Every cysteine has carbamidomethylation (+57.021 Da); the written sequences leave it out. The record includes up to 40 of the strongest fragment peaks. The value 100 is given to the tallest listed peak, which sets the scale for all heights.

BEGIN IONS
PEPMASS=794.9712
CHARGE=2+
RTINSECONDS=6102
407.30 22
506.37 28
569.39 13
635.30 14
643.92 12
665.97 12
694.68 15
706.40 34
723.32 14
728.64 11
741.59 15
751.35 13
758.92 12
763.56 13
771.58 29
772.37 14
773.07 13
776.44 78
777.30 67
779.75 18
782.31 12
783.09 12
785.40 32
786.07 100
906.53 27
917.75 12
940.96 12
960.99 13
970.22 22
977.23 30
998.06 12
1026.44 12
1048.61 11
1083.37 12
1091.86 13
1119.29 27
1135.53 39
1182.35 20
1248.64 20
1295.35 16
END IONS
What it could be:
* QVLLSAAEAAEVILR[Label:13C(6)] [99%]
Formula: C64[13C]6H123N19O22 | Mass error: -0.8 ppm | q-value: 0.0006 | From protein: T-complex protein 1 subunit beta (Cct2, P80314) | Location: 502-516 | Observed mass: 1587.928 Da | Residues the ladder does not order: Q1-L3, E8-A9, I13-R15
Identified fragments: y3 = 407.30; y4 = 506.37; y5 = 635.30; y6 = 706.40; parent-H2O++ = 786.07; y8 = 906.53; y9 = 977.23; y10 = 1048.61; b11 = 1083.37; y11 = 1135.53; b12 = 1182.35; y12 = 1248.64

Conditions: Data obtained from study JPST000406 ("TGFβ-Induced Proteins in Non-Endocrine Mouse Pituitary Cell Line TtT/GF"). Organism(s): Mus musculus. Sample conditions: strain: TtT/GF; material: cultured cells; silac mix: vehicle (light) and TGFβ (heavy); fraction: fraction 4. Digestion protease: trypsin. Spectra were acquired on LTQ Orbitrap. The fragment scans are low resolution (about ±0.5 m/z).